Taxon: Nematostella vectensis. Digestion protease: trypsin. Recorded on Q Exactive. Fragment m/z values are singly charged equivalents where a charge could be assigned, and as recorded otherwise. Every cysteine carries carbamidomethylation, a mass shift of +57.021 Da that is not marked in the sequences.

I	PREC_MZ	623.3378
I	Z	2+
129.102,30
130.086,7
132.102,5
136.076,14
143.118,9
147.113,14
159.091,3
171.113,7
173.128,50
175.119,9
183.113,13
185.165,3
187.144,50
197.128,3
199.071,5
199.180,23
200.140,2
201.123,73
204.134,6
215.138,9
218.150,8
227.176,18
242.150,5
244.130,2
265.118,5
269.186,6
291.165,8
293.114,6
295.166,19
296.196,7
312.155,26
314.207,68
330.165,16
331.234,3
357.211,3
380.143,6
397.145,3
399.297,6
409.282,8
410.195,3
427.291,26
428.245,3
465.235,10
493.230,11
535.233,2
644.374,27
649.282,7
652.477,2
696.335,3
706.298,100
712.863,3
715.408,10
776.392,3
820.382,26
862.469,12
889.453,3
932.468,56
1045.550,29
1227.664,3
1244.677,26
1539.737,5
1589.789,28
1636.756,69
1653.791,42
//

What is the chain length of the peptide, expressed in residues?
It has 12 residues.

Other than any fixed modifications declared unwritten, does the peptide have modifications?
Modifications to report: none.

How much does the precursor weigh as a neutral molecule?
Neutral mass = 2 × (m/z − 1.00728) = 1244.661 Da.

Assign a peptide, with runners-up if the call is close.
SIILIGNDESGK 99%

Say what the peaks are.
y1-H2O 129.102, y1-NH3 130.086, internal IG-CO 143.118, y1 147.113, internal IG 171.113, a2 173.128, b2-H2O 183.113, internal II-CO 199.180, b2 201.123, y2 204.134, internal II 227.176, y3 291.165, b3-H2O 296.196, b3 314.207, a4 399.297, b4-H2O 409.282, y8++ 410.195, b4 427.291, y5 535.233, y6 649.282, y7 706.298, y9 932.468, y10 1045.550

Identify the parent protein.
Dynein light intermediate chain (NEMVEDRAFT_v1g40628, A7RRH9), residues 20 to 31.

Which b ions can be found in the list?
b2, b3 and b4.

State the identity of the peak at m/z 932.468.
m/z 932.468 is due to y9, that is, the last 9 residues (LIGNDESGK), charge 1+.

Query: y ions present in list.
y1, y2, y3, y5, y6, y7, y8, y9 and y10.